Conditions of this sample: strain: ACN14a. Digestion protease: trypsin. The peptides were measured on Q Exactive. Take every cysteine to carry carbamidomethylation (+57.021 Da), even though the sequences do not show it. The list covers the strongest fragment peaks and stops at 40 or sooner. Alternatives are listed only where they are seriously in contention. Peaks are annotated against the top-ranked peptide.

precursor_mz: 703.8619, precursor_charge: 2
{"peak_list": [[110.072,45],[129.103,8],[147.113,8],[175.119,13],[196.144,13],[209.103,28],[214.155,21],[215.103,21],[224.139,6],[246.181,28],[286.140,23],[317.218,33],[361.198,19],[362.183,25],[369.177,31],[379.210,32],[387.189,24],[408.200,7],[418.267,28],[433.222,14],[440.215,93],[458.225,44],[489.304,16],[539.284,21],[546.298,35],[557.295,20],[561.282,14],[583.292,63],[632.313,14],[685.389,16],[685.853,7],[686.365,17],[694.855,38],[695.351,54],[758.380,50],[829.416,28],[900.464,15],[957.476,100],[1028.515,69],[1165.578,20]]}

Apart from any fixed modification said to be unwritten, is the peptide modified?
None.

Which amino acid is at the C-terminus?
Arginine, i.e. R.

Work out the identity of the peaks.
175.119,y1 +R
546.298,y6
758.380,y8 +PD
829.416,y9 +A
900.464,y10 +A
957.476,y11 +G
1028.515,y12 +A
1165.578,y13 +H
583.292,y13++
379.210,b3 +QIH
224.139,b2-H2O
361.198,b3-H2O
362.183,b3-NH3
433.222,b4-NH3
561.282,b6-NH3
632.313,b7-NH3
458.225,b10-NH3++
214.155,a2
694.855,parent-H2O++
695.351,parent-NH3++
209.103,internal HA
110.072,immonium H

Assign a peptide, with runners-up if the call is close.
1) QIHAGAAPDAATGAR (confidence 0.99)